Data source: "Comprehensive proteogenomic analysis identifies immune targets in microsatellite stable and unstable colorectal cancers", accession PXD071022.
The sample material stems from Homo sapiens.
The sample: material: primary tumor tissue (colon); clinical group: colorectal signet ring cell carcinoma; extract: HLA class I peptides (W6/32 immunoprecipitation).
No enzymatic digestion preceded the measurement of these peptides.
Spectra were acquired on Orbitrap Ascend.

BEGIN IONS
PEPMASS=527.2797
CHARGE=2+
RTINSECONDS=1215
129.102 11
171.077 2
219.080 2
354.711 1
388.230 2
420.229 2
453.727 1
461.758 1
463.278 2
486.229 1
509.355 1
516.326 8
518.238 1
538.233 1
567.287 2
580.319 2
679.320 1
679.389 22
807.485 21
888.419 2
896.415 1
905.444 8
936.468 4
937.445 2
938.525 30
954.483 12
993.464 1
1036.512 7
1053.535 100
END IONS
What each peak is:
y3	388.230
y4	516.326
y5	679.389
y6	807.485
y7	938.525
b4	538.233
b7	936.468
a2	219.080
Plausible peptides:
- DMKYKNRV [very strong, 99%]
Calculated monoisotopic mass: 1052.5437 Da; Intensity explained: 36%; Backbone bonds with an ion: 6 of 7; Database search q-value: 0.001; Observed mass: 1052.545 Da